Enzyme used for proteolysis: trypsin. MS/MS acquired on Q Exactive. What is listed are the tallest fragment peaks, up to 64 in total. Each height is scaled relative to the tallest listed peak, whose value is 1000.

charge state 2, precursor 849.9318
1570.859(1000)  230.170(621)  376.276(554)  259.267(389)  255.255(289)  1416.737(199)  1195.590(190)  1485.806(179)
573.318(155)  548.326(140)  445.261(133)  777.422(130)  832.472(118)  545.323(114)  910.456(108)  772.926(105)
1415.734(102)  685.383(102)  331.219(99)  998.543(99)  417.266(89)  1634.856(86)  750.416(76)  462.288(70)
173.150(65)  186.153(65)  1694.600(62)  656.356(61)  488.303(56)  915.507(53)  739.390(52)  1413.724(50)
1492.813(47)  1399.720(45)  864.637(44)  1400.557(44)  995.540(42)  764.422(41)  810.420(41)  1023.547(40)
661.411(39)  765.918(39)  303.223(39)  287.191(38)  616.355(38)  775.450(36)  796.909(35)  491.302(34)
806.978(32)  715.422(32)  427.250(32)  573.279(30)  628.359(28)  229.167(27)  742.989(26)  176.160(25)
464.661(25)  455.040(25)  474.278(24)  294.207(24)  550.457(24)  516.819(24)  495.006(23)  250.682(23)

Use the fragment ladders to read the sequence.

The precursor is at m/z 849.9318, its charge is 2+, and its neutral mass is 1697.849 Da.

y ions: C-terminus first, starting mass water plus a proton (19.018):
y1 376.276: +357.258 = K(+229.16)
y2 491.302: +115.026 = D
y3 548.326: +57.024 = G
y4 661.411: +113.085 = L/I
y5 775.450: +114.039 = N
y6 832.472: +57.022 = G
Step from the last y ion to MH+: 866.38 = an unresolved gap

Take a proton (1.007) as the start and read the b series from the N-terminus:
b1 331.219: +330.212 = T with the terminal +229.16
b2 445.261: +114.042 = N
b3 573.318: +128.057 = Q

Between the cleavages of b 573.318 and y 832.472, by the precursor mass: 294.07 = maybe M(+15.99) + M(+15.99)

That gives [TMT6plex]-TNQ<gap 294.07>GNLGDK[TMT6plex]; these steps do not settle the rest. Any L could be I.

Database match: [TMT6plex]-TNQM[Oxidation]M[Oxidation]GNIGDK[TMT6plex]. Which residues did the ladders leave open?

294.07 = M[Oxidation]M[Oxidation] (calculated 294.071)
Total: 1697.848 Da calculated, 1697.849 Da from the precursor.

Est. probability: 99%
Explained peaks: intact tag 230.170, a_1+ 303.223, b_1+ 331.219, y_1+ 376.276, a_2+ 417.266, b_2-H2O+ 427.250, b_2+ 445.261, y_2-NH3+ 474.278, y_2+ 491.302, a_3+ 545.323, y_3+ 548.326, b_3+ 573.318, b_4-CH4SO+ 656.356, y_4+ 661.411, y_5+ 775.450, y_6+ 832.472, y_7-CH4SO+ 915.507